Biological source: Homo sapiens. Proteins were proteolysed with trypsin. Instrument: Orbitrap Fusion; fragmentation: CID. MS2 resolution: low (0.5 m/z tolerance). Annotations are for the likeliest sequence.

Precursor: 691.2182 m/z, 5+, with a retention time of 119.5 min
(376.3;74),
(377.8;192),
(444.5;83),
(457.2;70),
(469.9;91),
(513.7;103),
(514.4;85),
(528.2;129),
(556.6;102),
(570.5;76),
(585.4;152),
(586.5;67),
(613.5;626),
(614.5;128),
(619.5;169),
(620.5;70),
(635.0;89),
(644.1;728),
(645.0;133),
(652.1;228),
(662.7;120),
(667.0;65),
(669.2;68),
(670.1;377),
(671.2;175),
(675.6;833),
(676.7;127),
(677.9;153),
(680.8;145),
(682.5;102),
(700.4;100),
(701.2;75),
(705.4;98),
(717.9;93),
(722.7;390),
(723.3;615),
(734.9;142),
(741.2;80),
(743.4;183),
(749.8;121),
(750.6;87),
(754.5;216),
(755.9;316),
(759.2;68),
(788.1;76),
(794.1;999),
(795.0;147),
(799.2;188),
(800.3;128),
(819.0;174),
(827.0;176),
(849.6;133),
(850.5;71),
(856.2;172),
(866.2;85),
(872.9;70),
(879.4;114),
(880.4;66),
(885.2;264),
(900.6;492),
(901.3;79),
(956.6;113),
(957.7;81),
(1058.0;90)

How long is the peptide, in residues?
23 residues in total.

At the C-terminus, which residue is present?
Lysine, K.

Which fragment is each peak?
y(1)+ +K[+229.1629] at 376.3, y(5)+ at 754.5, y(5)++ at 377.8, y(6)++ +K[+229.1629] at 556.6, y(7)++ +N at 613.5, y(8)++ +I at 670.1, y(10)++ +EE at 799.2, y(14)+++ at 755.9, y(15)+++ +N at 794.1, y(18)+++ +SSV at 885.2, b(2)+ +[+229.1629]-NL at 457.2, b(3)+ +Q at 585.4, b(10)++ at 644.1, b(11)++ +I at 700.4, b(15)++ at 1058.0, b(18)+++ +INK[+229.1629] at 900.6, b(3)+ M+1 at 586.5

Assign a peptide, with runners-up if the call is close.
[+229.1629]-NLQSQSSVNVIVK[+229.1629]EEINK[+229.1629]PPIAK[+229.1629], confident

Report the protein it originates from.
Dyslexia-associated protein KIAA0319-like protein (KIAA0319L, Q8IZA0), residues 674 to 696.

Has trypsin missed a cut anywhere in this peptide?
1; cleavage was missed after K13.